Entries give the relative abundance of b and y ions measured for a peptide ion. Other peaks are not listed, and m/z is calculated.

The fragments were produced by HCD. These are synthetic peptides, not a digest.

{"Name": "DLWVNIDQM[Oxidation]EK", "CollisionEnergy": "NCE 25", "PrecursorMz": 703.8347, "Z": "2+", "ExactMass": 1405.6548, "peak_list": [[147.113, 30, "y1"], [229.118, 137, "b2"], [276.155, 23, "y2"], [415.198, 671, "b3"], [423.191, 62, "y3"], [447.205, 8, "y7(2+)"], [496.740, 16, "y8(2+)"], [514.266, 172, "b4"], [551.249, 88, "y4"], [589.779, 311, "y9(2+)"], [628.309, 63, "b5"], [646.321, 8, "y10(2+)"], [666.276, 402, "y5"], [741.393, 68, "b6"], [779.360, 214, "y6"], [856.420, 4, "b7"], [893.403, 999, "y7"], [984.479, 6, "b8"], [992.472, 592, "y8"], [1131.514, 7, "b9"], [1178.551, 116, "y9"], [1260.557, 7, "b10"]]}

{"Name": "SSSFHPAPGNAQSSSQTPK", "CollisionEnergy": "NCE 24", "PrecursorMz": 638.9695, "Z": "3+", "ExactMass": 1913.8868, "peak_list": [[147.113, 20, "y1"], [175.071, 65, "b2"], [244.166, 143, "y2"], [345.213, 71, "y3"], [357.664, 11, "b7(2+)"], [367.688, 33, "y7(2+)"], [431.717, 149, "y8(2+)"], [467.235, 62, "y9(2+)"], [473.272, 30, "y4"], [491.723, 294, "b10(2+)"], [524.257, 15, "y10(2+)"], [527.241, 588, "b11(2+)"], [546.231, 115, "b5"], [560.304, 144, "y5"], [591.270, 189, "b12(2+)"], [601.294, 144, "y12(2+)"], [634.786, 157, "b13(2+)"], [643.283, 16, "b6"], [647.336, 338, "y6"], [678.302, 20, "b14(2+)"], [685.339, 49, "y14(2+)"], [714.321, 258, "b7"], [734.368, 999, "y7"], [785.848, 11, "b16(2+)"], [827.403, 32, "y16(2+)"], [836.372, 36, "b17(2+)"], [862.427, 348, "y8"], [868.395, 87, "b9"], [870.919, 53, "y17(2+)"], [914.435, 11, "y18(2+)"], [933.464, 42, "y9"], [982.438, 220, "b10"], [1053.475, 226, "b11"], [1181.533, 25, "b12"]]}

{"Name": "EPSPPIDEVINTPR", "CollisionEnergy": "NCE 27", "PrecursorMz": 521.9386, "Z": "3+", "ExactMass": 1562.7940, "peak_list": [[175.119, 145, "y1"], [227.103, 42, "b2"], [272.172, 115, "y2"], [300.677, 97, "y5(2+)"], [314.135, 16, "b3"], [350.211, 14, "y6(2+)"], [373.219, 152, "y3"], [411.187, 97, "b4"], [472.246, 33, "y8(2+)"], [487.262, 983, "y4"], [508.240, 110, "b5"], [528.788, 54, "y9(2+)"], [577.314, 43, "y10(2+)"], [600.346, 842, "y5"], [621.324, 131, "b6"], [625.841, 191, "y11(2+)"], [669.357, 30, "y12(2+)"], [699.415, 113, "y6"], [736.351, 272, "b7"], [828.457, 33, "y7"], [865.394, 999, "b8"], [943.484, 79, "y8"], [964.462, 617, "b9"], [1077.546, 13, "b10"], [1153.621, 22, "y10"]]}

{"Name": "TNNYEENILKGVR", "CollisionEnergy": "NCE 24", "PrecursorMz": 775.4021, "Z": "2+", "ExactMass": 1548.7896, "peak_list": [[175.119, 501, "y1"], [216.098, 477, "b2"], [330.141, 552, "b3"], [331.209, 800, "y3"], [459.304, 426, "y4"], [493.204, 230, "b4"], [572.388, 468, "y5"], [610.835, 224, "y10(2+)"], [667.857, 999, "y11(2+)"], [724.878, 420, "y12(2+)"], [799.515, 370, "y7"], [928.557, 513, "y8"], [1057.600, 943, "y9"], [1220.663, 295, "y10"], [1334.706, 498, "y11"], [1375.685, 299, "b12"]]}

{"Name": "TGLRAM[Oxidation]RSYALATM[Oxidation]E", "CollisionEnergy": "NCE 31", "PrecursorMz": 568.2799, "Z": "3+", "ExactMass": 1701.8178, "peak_list": [[148.060, 786, "y1"], [159.076, 25, "b2"], [295.096, 383, "y2"], [396.144, 109, "y3"], [401.721, 17, "b7(2+)"], [428.262, 12, "b4"], [445.237, 12, "b8(2+)"], [467.181, 11, "y4"], [526.769, 22, "b9(2+)"], [562.287, 326, "b10(2+)"], [618.830, 623, "b11(2+)"], [654.348, 859, "b12(2+)"], [704.872, 999, "b13(2+)"], [778.390, 393, "b14(2+)"]]}

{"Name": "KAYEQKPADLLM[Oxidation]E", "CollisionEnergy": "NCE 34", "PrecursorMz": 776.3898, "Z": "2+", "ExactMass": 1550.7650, "peak_list": [[148.060, 90, "y1"], [200.139, 148, "b2"], [295.096, 999, "y2"], [363.203, 147, "b3"], [408.180, 206, "y3"], [458.748, 57, "b8(2+)"], [492.245, 123, "b4"], [516.261, 177, "b9(2+)"], [521.264, 28, "y4"], [572.803, 259, "b10(2+)"], [620.304, 190, "b5"], [629.346, 121, "b11(2+)"], [702.863, 55, "b12(2+)"], [748.399, 431, "b6"], [804.381, 198, "y7"], [845.452, 23, "b7"], [916.489, 62, "b8"], [932.476, 60, "y8"], [1031.516, 127, "b9"], [1060.534, 15, "y9"], [1144.600, 133, "b10"], [1189.577, 15, "y10"], [1257.684, 129, "b11"], [1352.640, 25, "y11"], [1423.677, 15, "y12"]]}

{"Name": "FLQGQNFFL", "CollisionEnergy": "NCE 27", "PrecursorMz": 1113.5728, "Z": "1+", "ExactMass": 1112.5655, "peak_list": [[261.160, 181, "b2"], [279.170, 86, "y2"], [389.218, 439, "b3"], [446.240, 196, "b4"], [574.298, 424, "b5"], [725.362, 94, "y6"], [835.410, 999, "b7"], [853.420, 177, "y7"], [982.478, 226, "b8"]]}

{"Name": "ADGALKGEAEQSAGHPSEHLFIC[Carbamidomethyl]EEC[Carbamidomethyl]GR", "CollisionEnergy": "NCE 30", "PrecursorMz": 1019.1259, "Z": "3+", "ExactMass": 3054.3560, "peak_list": [[175.119, 151, "y1"], [244.093, 706, "b3"], [315.130, 999, "b4"], [392.171, 197, "y3"], [428.214, 199, "b5"], [521.214, 230, "y4"], [556.309, 156, "b6"], [613.330, 154, "b7"], [650.256, 93, "y5"], [742.373, 104, "b8"], [810.287, 323, "y6"], [817.359, 445, "y13(2+)"], [914.399, 129, "y15(2+)"], [923.371, 328, "y7"], [993.433, 137, "y17(2+)"], [1057.463, 121, "y18(2+)"], [1070.439, 753, "y8"], [1121.984, 101, "y19(2+)"], [1157.502, 191, "y20(2+)"], [1183.523, 332, "y9"], [1250.534, 449, "y22(2+)"], [1285.602, 152, "b14"], [1320.582, 216, "y10"], [1422.661, 174, "b15"], [1449.625, 105, "y11"], [1536.657, 92, "y12"], [1633.710, 558, "y13"]]}

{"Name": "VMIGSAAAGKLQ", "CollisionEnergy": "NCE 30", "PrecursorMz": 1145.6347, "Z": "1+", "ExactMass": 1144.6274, "peak_list": [[147.076, 63, "y1"], [231.116, 134, "b2"], [260.160, 170, "y2"], [388.255, 296, "y3"], [445.277, 620, "y4"], [488.254, 68, "b5"], [516.314, 613, "y5"], [559.291, 205, "b6"], [587.351, 295, "y6"], [630.328, 275, "b7"], [658.388, 145, "y7"], [701.365, 233, "b8"], [745.420, 87, "y8"], [802.442, 198, "y9"], [886.482, 235, "b10"], [915.526, 108, "y10"], [999.566, 999, "b11"]]}

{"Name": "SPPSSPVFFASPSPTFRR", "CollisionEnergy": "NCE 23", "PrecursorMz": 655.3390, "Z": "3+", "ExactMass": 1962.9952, "peak_list": [[175.119, 4, "y1"], [185.092, 169, "b2"], [282.145, 14, "b3"], [369.177, 6, "b4"], [456.209, 13, "b5"], [754.904, 77, "y13(2+)"], [798.420, 49, "y14(2+)"], [841.936, 72, "y15(2+)"], [890.462, 999, "y16(2+)"]]}